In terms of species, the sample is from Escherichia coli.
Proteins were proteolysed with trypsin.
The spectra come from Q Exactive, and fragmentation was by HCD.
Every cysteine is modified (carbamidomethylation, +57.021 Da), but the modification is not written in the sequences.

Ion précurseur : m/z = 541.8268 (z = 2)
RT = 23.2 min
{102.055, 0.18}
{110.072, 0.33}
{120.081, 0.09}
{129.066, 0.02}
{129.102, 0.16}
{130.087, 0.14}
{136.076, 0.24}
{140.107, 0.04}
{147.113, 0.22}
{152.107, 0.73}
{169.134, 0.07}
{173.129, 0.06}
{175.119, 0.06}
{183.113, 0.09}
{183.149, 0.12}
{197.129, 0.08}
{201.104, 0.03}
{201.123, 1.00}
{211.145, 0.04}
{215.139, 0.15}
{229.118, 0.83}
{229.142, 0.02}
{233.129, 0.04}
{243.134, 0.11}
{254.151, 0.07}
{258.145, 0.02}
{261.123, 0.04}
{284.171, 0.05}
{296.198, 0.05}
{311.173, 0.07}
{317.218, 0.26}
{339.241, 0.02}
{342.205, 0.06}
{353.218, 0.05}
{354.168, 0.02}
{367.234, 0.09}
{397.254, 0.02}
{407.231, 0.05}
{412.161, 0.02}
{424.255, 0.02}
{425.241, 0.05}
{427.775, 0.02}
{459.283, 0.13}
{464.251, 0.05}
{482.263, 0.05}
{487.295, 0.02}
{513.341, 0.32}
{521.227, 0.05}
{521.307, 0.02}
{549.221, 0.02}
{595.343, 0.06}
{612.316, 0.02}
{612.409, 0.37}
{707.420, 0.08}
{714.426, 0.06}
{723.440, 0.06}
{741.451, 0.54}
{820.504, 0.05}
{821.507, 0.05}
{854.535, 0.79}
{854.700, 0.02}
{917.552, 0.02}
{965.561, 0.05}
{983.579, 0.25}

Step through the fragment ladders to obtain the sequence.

Precursor m/z 541.8268 at 2+ works out to 1081.639 Da neutral mass.

Stepping through the y ions from the C-terminus, beginning from water plus a proton (19.018):
y1 147.113: +128.095 = K
y3 317.218: +170.105 = a gap that could be A + V, or G + L/I
y ion 513.341: +196.123 = a gap that could be P + V
y ion 612.409: +99.068 = V
y ion 741.451: +129.042 = E
y ion 854.535: +113.084 = L/I
y ion 983.579: +129.044 = E
From the last y ion to the whole peptide (MH+): 99.07 = V

b ladder, starting at 1.007 for a proton, read from the N-terminus:
b2 229.118: +228.111 = a gap that could be D + L/I, or E + V, or M + P
b3 342.205: +113.087 = L/I

Combined: VELEV(196.123 Da)(170.105 Da)K. These steps give only the mass of each gap. Any L could be I.

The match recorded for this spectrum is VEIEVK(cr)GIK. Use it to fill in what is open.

196.123: K(cr), 196.121 by calculation
170.105: GI, 170.106 by calculation
Peptide mass: 1081.638 Da (calculated).

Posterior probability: 0.99
Labelled peaks: 102.055 is imm E, 129.102 is y1-H2O, 130.087 is y1-NH3, 147.113 is y1, 201.123 is a2, 215.139 is int(EI-CO), 229.118 is b2, 243.134 is int(EI), 254.151 is int(K(cr)G), 296.198 is int(VK(cr)), 317.218 is y3, 342.205 is b3, 353.218 is int(VK(cr)G), 367.234 is int(K(cr)GI), 407.231 is int(EVK(cr)-H2O), 425.241 is int(EVK(cr)), 427.775 is y7++, 482.263 is int(EVK(cr)G), 513.341 is y4, 612.409 is y5, 723.440 is y6-H2O, 741.451 is y6, 854.535 is y7, 965.561 is y8-H2O, 983.579 is y8